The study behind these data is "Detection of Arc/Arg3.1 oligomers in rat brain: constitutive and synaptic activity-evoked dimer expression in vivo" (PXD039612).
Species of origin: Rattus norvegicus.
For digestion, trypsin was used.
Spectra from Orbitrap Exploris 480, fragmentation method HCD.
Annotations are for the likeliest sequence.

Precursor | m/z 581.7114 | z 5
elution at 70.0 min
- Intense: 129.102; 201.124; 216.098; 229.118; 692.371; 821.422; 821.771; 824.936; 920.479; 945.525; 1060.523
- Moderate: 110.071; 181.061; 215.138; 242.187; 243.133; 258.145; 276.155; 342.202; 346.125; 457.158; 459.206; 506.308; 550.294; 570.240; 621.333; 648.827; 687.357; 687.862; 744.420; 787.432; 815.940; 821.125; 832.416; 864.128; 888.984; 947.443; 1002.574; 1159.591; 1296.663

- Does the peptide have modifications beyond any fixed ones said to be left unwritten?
  No.

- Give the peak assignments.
  276.16 (y(2)), 832.42 (y(7)), 947.44 (y(8)), 1060.52 (y(9)), 1159.59 (y(10)), 1296.66 (y(11)), 648.83 (y(11)++), 824.94 (y(15)++), 550.29 (y(15)+++), 888.98 (y(16)++), 945.53 (y(17)++), 744.42 (y(20)+++), 787.43 (y(21)+++), 864.13 (y(23)+++), 216.10 (b(2)), 129.10 (y(1)-H2O), 258.15 (y(2)-H2O), 201.12 (int. VE-CO), 229.12 (int. VE), 242.19 (int. LK), 346.13 (int. TED), 459.21 (int. VETE), 110.07 (H immonium)

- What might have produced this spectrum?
  SQVETEDLILKPGVVHVIDIDRGDEK [0.99]
Likely interfering peptide: ELVEADLFAR (2+), giving 243.13 (b(2)), 342.20 (b(3)), 506.31 (y(4)), 621.33 (y(5)), 692.37 (y(6)), 920.48 (y(8))